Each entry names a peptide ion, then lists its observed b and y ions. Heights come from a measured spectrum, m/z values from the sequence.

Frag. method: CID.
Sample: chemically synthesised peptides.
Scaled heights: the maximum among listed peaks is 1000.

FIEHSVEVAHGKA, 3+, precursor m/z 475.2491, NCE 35
206.619 [42] [y4^2+] 218.150 [23] [y2] 242.137 [97] [y5^2+] 261.160 [124] [b2] 275.171 [81] [y3] 291.672 [62] [y6^2+]
307.650 [24] [b5^2+] 356.193 [30] [y7^2+] 357.184 [17] [b6^2+] 390.202 [33] [b3] 405.727 [30] [y8^2+] 412.230 [205] [y4]
421.706 [170] [b7^2+] 449.243 [145] [y9^2+] 483.267 [112] [y5] 506.759 [16] [b9^2+] 517.773 [366] [y10^2+] 527.261 [46] [b4]
575.288 [58] [b10^2+] 582.294 [1000] [y11^2+] 582.336 [1000] [y6] 603.799 [48] [b11^2+] 614.293 [30] [b5] 638.836 [142] [y12^2+]
667.846 [130] [b12^2+] 711.378 [131] [y7] 713.362 [50] [b6] 810.447 [22] [y8] 842.404 [109] [b7] 897.479 [71] [y9]
941.473 [47] [b8] 1012.510 [32] [b9] 1149.569 [3] [b10]

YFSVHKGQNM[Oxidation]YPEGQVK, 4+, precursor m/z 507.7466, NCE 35
147.113 [3] [y1] 216.134 [6] [y4^2+] 246.181 [5] [y2] 311.139 [53] [b2] 317.653 [3] [b5^2+] 329.182 [407] [y6^2+]
354.510 [1] [b9^3+] 374.240 [5] [y3] 381.700 [4] [b6^2+] 398.171 [48] [b3] 403.522 [147] [b10^3+] 410.714 [25] [y7^2+]
431.261 [224] [y4] 457.877 [1000] [b11^3+] 465.563 [3] [y12^3+] 474.240 [10] [b8^2+] 484.231 [26] [y8^2+] 490.227 [62] [b12^3+]
497.239 [6] [b4] 511.249 [1] [y13^3+] 531.262 [29] [b9^2+] 533.242 [97] [b13^3+] 541.253 [3] [y9^2+] 544.272 [16] [y14^3+]
552.249 [16] [b14^3+] 560.304 [121] [y5] 573.282 [127] [y15^3+] 594.935 [10] [b15^3+] 604.779 [329] [b10^2+] 605.282 [329] [y10^2+]
622.305 [74] [y16^3+] 634.298 [11] [b5] 657.357 [874] [y6] 686.311 [472] [b11^2+] 734.838 [1] [b12^2+] 766.370 [8] [y13^2+]
799.359 [14] [b13^2+] 819.415 [1] [b7] 820.420 [25] [y7] 891.899 [30] [b15^2+] 947.473 [1] [b8] 1061.516 [11] [b9]
1208.552 [1] [b10]

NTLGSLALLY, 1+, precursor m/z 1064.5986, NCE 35
329.182 [5] [b3] 386.203 [5] [b4] 408.249 [4] [y3] 473.235 [3] [b5] 479.286 [5] [y4] 586.320 [30] [b6]
592.370 [9] [y5] 657.357 [71] [b7] 679.403 [6] [y6] 736.424 [31] [y7] 770.441 [337] [b8] 849.508 [40] [y8]
883.525 [1000] [b9] 950.556 [6] [y9]

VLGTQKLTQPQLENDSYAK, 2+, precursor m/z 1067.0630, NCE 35
371.229 [5] [b4] 381.213 [7] [y3] 468.245 [74] [y4] 485.290 [4] [b9^2+] 499.287 [36] [b5] 534.254 [9] [y9^2+]
582.780 [10] [y10^2+] 627.382 [46] [b6] 654.388 [3] [b12^2+] 697.315 [113] [y6] 697.333 [113] [y12^2+] 740.466 [113] [b7]
753.875 [5] [y13^2+] 826.358 [62] [y7] 833.444 [10] [b15^2+] 841.514 [107] [b8] 876.960 [11] [b16^2+] 881.952 [31] [y15^2+]
932.476 [44] [y16^2+] 939.442 [77] [y8] 958.492 [14] [b17^2+] 960.987 [112] [y17^2+] 969.573 [473] [b9] 994.010 [27] [b18^2+]
1017.529 [51] [y18^2+] 1164.553 [1000] [y10] 1194.684 [37] [b11] 1292.612 [95] [y11] 1307.768 [38] [b12] 1393.659 [354] [y12]
1436.811 [67] [b13] 1506.743 [257] [y13] 1550.854 [13] [b14] 1634.838 [54] [y14] 1665.881 [131] [b15] 1752.913 [24] [b16]
1762.897 [8] [y15] 1863.945 [1] [y16] 1915.976 [20] [b17] 1920.966 [6] [y17]

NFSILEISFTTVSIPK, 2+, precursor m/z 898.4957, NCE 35
262.119 [17] [b2] 349.151 [14] [b3] 357.250 [418] [y3] 444.282 [381] [y4] 462.235 [17] [b4] 490.277 [2] [y9^2+]
543.350 [106] [y5] 575.319 [52] [b5] 611.340 [6] [y11^2+] 644.398 [259] [y6] 704.361 [119] [b6] 724.424 [17] [y13^2+]
745.445 [306] [y7] 767.940 [28] [y14^2+] 817.445 [257] [b7] 841.474 [13] [y15^2+] 892.514 [83] [y8] 904.477 [5] [b8]
979.546 [658] [y9] 1051.546 [53] [b9] 1092.630 [349] [y10] 1152.594 [156] [b10] 1221.672 [285] [y11] 1253.641 [37] [b11]
1334.757 [698] [y12] 1352.710 [306] [b12] 1439.742 [643] [b13] 1447.841 [53] [y13] 1534.873 [1000] [y14] 1552.826 [226] [b14]
1649.879 [13] [b15]

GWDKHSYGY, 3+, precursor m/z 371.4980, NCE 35
182.081 [94] [y1] 239.103 [18] [y2] 244.108 [108] [b2] 244.119 [108] [b4^2+] 312.648 [5] [b5^2+] 356.164 [1000] [b6^2+]
359.135 [69] [b3] 377.680 [7] [y6^2+] 402.166 [3] [y3] 435.193 [316] [y7^2+] 437.696 [43] [b7^2+] 466.206 [878] [b8^2+]
489.198 [1] [y4] 528.233 [42] [y8^2+] 624.289 [1] [b5] 626.257 [1] [y5] 711.321 [1] [b6] 754.352 [1] [y6]
869.379 [2] [y7]

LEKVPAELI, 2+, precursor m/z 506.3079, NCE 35
243.134 [135] [b2] 245.186 [136] [y2] 284.179 [1] [b5^2+] 319.697 [3] [b6^2+] 371.229 [75] [b3] 374.229 [12] [y3]
384.219 [39] [b7^2+] 385.245 [5] [y7^2+] 440.761 [1000] [b8^2+] 445.266 [11] [y4] 449.766 [20] [y8^2+] 470.297 [280] [b4]
542.318 [299] [y5] 567.350 [18] [b5] 638.387 [80] [b6] 641.387 [98] [y6] 767.430 [299] [b7] 769.482 [298] [y7]
880.514 [275] [b8] 898.524 [29] [y8]

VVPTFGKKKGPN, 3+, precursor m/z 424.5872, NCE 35
133.061 [1] [y1] 199.144 [461] [b2] 208.119 [1] [y4^2+] 230.114 [1] [y2] 272.166 [1] [y5^2+] 287.135 [2] [y3]
296.197 [2] [b3] 336.214 [1] [y6^2+] 364.724 [1] [y7^2+] 397.245 [6] [b4] 429.266 [1] [b8^2+] 438.259 [6] [y8^2+]
488.782 [10] [y9^2+] 521.824 [2] [b10^2+] 537.309 [1000] [y10^2+] 543.325 [5] [y5] 544.313 [1] [b5] 570.350 [9] [b11^2+]
586.843 [22] [y11^2+] 601.334 [1] [b6] 671.420 [1] [y6] 728.441 [1] [y7] 729.429 [1] [b7] 875.510 [1] [y8]
985.619 [1] [b9]

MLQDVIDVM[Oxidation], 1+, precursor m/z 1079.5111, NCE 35
373.190 [23] [b3] 380.149 [10] [y3] 488.217 [48] [b4] 493.233 [46] [y4] 587.286 [214] [b5] 592.301 [31] [y5]
700.370 [306] [b6] 707.328 [14] [y6] 815.397 [360] [b7] 835.387 [36] [y7] 914.465 [1000] [b8] 948.471 [17] [y8]

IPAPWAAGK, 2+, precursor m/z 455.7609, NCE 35
147.113 [1] [y1] 173.608 [1] [y4^2+] 204.134 [6] [y2] 211.144 [54] [b2] 266.648 [3] [y5^2+] 275.171 [4] [y3]
282.181 [44] [b3] 315.174 [48] [y6^2+] 346.208 [7] [y4] 350.692 [54] [y7^2+] 379.234 [1] [b4] 399.219 [1000] [y8^2+]
532.288 [12] [y5] 565.313 [2] [b5] 629.341 [250] [y6] 636.350 [3] [b6] 700.378 [190] [y7] 707.388 [7] [b7]
764.409 [7] [b8] 797.430 [141] [y8]

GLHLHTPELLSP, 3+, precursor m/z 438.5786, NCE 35
171.113 [1] [b2] 203.103 [39] [y2] 211.132 [1] [b4^2+] 279.661 [2] [b5^2+] 308.172 [3] [b3] 316.187 [2] [y3]
330.185 [14] [b6^2+] 378.711 [1] [b7^2+] 421.256 [8] [b4] 429.271 [14] [y4] 443.233 [1] [b8^2+] 447.240 [1] [y8^2+]
499.775 [22] [b9^2+] 503.782 [1] [y9^2+] 556.317 [125] [b10^2+] 558.313 [3] [y5] 558.315 [3] [b5] 599.833 [1000] [b11^2+]
628.854 [1] [y11^2+] 655.366 [1] [y6] 659.362 [2] [b6] 756.414 [1] [y7] 756.415 [1] [b7] 885.458 [1] [b8]
998.542 [1] [b9]